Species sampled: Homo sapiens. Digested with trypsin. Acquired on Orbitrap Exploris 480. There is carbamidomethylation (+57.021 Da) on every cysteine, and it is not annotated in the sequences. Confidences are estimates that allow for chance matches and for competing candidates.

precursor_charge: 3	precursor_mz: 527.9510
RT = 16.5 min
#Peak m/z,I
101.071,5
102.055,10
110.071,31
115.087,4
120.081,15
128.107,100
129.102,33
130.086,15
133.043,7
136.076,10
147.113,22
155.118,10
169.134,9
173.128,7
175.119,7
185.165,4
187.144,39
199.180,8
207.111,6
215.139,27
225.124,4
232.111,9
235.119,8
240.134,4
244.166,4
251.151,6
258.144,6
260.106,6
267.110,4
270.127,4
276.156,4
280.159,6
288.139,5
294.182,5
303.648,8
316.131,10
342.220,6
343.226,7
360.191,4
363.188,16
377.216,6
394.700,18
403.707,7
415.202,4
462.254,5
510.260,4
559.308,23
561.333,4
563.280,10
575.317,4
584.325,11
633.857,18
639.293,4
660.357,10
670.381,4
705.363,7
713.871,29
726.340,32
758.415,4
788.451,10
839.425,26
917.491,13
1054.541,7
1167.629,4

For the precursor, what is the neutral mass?
1580.831 Da, the result of (m/z minus 1.00728) times 3.

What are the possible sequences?
(+42.01)-LCVLHEKTPVSEK
Estimated confidence: highly likely

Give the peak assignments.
[(147.113, "y1"), (276.156, "y2"), (363.188, "y3"), (462.254, "y4"), (559.308, "y5"), (280.159, "y5++"), (660.357, "y6"), (788.451, "y7"), (917.491, "y8"), (1054.541, "y9"), (1167.629, "y10"), (584.325, "y10++"), (633.857, "y11++"), (713.871, "y12++"), (316.131, "b2"), (415.202, "b3"), (129.102, "y1-H2O"), (130.086, "y1-NH3"), (258.144, "y2-H2O"), (575.317, "y10-H2O++"), (705.363, "y12-NH3++"), (128.107, "a1"), (288.139, "a2"), (232.111, "int(CV-CO)"), (251.151, "int(LH)"), (260.106, "int(CV)"), (267.110, "int(HE)"), (102.055, "Imm-E"), (110.071, "Imm-H"), (133.043, "Imm-C(cam)")]